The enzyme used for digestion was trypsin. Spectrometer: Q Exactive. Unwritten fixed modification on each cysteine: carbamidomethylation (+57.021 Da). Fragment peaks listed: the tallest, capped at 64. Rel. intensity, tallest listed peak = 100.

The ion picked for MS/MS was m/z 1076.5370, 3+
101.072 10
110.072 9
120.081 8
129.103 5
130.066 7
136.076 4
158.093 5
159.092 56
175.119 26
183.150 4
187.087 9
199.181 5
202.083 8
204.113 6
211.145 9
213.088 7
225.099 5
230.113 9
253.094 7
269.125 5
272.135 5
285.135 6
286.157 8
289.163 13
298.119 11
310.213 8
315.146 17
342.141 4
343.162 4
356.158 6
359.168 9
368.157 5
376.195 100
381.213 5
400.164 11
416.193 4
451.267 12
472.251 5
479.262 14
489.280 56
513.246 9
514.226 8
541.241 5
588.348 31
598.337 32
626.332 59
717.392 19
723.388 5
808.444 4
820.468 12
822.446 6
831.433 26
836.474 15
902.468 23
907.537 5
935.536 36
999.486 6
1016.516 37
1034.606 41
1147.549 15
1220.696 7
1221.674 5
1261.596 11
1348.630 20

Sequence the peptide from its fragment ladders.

The precursor, m/z 1076.5370 with charge state 3+, has neutral mass 3226.589 Da.

Take water plus a proton (19.018) as the start and read the y series from the C-terminus:
y1 175.119: +156.101 = R
y2 289.163: +114.044 = N
y3 376.195: +87.032 = S
y4 489.280: +113.085 = L/I
y5 588.348: +99.068 = V
y6 717.392: +129.044 = E
y7 831.433: +114.041 = N
y8 902.468: +71.035 = A
y9 1016.516: +114.048 = N
y10 1147.549: +131.033 = M
y11 1261.596: +114.047 = N
y12 1348.630: +87.034 = S
From the last y ion to the intact peptide (MH+): 1878.97 = residues left unassigned

Series: b; read from: N-terminus; start: a proton (1.007):
b ion 479.262: +478.255 = residues left unassigned
b ion 626.332: +147.070 = F
b ion 723.388: +97.056 = P
b ion 836.474: +113.086 = L/I
b ion 935.536: +99.062 = V
b ion 1034.606: +99.070 = V
b ion 1220.696: +186.090 = W

The complement of y 1348.630 lies 659.28 from b 1220.696: residues left unassigned

Reading, N- to C-terminus: <478.255>FPLVVW<659.28>SNMNANEVLSNR (unresolved stretches are given as masses). I and L are not distinguished.

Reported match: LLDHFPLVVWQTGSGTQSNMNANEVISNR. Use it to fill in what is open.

- LLDH: calculated 478.254, observed 478.255
- QTGSGTQ: calculated 659.287, observed 659.28
Its calculated mass is 3226.583 Da, and the precursor gives 3226.589.

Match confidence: firm
Fragment assignments:
101.072  imm Q
110.072  imm H
120.081  imm F
158.093  y1-NH3
159.092  imm W
175.119  y1
183.150  int. PL-CO
199.181  a2
202.083  int. SN
211.145  int. PL
225.099  int. DH-CO
230.113  int. QT
253.094  int. DH
272.135  y2-NH3
285.135  int. HF
286.157  int. VW
289.163  y2
310.213  int. PLV
315.146  int. WQ
343.162  int. NEV
359.168  y3-NH3
376.195  y3
400.164  int. DHF
416.193  int. WQT
451.267  a4
472.251  y4-NH3
479.262  b4
489.280  y4
513.246  int. LDHF
588.348  y5
598.337  a5
626.332  b5
717.392  y6
723.388  b6
831.433  y7
836.474  b7
902.468  y8
907.537  a8
935.536  b8
999.486  y9-NH3
1016.516  y9
1034.606  b9
1147.549  y10
1220.696  b10
1261.596  y11
1348.630  y12